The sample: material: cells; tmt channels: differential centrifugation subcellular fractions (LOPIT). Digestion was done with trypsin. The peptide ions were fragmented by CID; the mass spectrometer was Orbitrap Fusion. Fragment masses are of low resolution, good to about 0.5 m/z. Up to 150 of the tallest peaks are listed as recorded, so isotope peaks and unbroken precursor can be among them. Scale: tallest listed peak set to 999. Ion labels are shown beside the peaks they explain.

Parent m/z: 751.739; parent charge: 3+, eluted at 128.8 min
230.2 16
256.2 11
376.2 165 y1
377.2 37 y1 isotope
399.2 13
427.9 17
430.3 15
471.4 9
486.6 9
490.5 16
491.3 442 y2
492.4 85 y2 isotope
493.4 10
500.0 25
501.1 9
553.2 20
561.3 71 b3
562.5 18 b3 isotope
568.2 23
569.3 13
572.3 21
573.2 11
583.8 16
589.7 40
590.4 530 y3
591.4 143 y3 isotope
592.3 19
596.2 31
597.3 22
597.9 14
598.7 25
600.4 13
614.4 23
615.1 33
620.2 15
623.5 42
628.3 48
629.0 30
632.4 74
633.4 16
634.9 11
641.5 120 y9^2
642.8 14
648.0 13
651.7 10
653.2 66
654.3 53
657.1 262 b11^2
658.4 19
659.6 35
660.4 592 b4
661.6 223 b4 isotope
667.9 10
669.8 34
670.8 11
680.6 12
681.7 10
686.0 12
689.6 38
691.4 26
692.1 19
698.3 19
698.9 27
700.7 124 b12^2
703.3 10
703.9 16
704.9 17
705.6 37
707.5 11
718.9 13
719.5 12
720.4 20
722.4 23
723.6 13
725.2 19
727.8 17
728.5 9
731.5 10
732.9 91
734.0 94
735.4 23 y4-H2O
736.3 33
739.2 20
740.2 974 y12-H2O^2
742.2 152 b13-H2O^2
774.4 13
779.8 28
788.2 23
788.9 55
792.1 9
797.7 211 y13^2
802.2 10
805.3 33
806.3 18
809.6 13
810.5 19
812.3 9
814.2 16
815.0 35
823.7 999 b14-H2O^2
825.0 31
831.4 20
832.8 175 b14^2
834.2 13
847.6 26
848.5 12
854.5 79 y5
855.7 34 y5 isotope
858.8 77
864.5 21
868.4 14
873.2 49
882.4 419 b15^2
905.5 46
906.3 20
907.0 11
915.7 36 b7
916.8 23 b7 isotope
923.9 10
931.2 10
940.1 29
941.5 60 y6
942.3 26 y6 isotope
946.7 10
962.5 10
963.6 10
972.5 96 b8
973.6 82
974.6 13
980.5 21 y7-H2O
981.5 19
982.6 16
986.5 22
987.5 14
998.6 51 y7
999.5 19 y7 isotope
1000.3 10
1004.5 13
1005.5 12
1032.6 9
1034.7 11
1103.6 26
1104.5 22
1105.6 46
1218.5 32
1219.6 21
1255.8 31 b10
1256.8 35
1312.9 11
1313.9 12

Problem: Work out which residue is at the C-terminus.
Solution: K (lysine).

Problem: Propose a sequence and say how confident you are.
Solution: (tmt)-SLMVPTGGPWGSTYVDK(tmt) (confidence 0.99)

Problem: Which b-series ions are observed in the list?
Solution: b3, b4, b7, b8, b10, b11, b12, b14 and b15.

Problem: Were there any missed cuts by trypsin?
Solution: None were missed.

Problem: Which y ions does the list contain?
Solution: y1, y2, y3, y5, y6, y7, y9 and y13.